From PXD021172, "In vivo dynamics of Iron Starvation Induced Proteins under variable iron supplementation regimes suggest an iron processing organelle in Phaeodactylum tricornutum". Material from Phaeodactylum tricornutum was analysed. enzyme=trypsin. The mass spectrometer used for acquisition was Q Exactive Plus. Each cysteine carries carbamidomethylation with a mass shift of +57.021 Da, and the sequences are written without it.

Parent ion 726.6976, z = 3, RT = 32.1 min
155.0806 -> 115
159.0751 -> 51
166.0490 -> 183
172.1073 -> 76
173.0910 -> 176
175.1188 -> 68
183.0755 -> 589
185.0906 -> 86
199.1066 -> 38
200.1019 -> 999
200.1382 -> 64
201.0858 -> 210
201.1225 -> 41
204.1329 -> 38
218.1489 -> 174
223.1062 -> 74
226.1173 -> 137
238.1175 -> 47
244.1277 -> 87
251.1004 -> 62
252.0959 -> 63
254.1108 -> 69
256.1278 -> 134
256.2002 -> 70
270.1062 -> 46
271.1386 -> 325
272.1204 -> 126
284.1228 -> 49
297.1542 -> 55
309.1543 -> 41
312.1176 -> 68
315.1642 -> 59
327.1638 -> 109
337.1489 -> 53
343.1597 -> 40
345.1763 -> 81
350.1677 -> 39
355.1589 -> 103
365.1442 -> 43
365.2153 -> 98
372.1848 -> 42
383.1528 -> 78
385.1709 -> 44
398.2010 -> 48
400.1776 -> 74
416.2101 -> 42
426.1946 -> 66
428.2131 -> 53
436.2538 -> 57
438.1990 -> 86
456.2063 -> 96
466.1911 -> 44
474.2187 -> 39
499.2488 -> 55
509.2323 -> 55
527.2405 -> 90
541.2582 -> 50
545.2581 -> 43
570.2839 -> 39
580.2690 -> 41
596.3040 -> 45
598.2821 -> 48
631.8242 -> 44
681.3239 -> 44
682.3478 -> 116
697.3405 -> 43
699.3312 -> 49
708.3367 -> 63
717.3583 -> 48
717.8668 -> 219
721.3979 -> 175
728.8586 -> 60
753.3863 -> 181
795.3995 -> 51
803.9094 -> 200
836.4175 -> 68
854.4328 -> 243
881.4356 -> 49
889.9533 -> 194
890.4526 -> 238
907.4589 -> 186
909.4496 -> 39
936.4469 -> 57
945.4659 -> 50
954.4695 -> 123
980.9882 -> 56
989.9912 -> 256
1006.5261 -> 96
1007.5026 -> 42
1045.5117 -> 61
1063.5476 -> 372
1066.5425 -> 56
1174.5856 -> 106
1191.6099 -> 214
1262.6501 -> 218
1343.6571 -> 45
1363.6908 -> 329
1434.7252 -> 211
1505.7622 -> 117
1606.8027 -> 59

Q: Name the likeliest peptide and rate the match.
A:
1) AQAEATTAATAQGVADREAFAK	99%

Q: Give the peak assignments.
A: 155.0806 (internal AT-H2O), 172.1073 (a2), 173.0910 (internal AT), 183.0755 (b2-NH3), 200.1019 (b2), 200.1382 (y2-H2O), 201.0858 (internal AE), 201.1225 (y2-NH3), 218.1489 (y2), 226.1173 (internal TAA-H2O), 244.1277 (internal TAA), 254.1108 (b3-NH3), 271.1386 (b3), 272.1204 (internal AEA), 315.1642 (internal AATA), 343.1597 (internal GVAD), 345.1763 (internal ATTA), 365.2153 (y3), 372.1848 (a4), 383.1528 (b4-NH3), 400.1776 (b4), 436.2538 (y4), 596.3040 (y11++), 631.8242 (y12++), 682.3478 (y13++), 717.8668 (y14++), 721.3979 (y6), 753.3863 (y15++), 795.3995 (y16-NH3++), 803.9094 (y16++), 836.4175 (y7), 854.4328 (y17++), 881.4356 (y18-NH3++), 889.9533 (y18++), 890.4526 (y18++ isotope), 907.4589 (y8), 945.4659 (y19-H2O++), 954.4695 (y19++), 980.9882 (y20-H2O++), 989.9912 (y20++), 1006.5261 (y9), 1045.5117 (y21-NH3++), 1063.5476 (y10), 1174.5856 (y11-NH3), 1191.6099 (y11), 1262.6501 (y12), 1363.6908 (y13), 1434.7252 (y14), 1505.7622 (y15), 1606.8027 (y16)

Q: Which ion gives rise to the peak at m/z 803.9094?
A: Assignment for m/z 803.9094: y16++, i.e. the last 16 residues (TAATAQGVADREAFAK), charge 2+.

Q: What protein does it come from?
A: 60S ribosomal protein L7 (PTTT1_LOCUS23247, A0A8J9T5X0), residues 20 to 41.

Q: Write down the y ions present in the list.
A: y2, y3, y4, y6, y7, y8, y9, y10, y11, y12, y13, y14, y15, y16, y17, y18, y19 and y20.

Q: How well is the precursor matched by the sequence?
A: Calc. m/z 726.6977, error -0.1 ppm.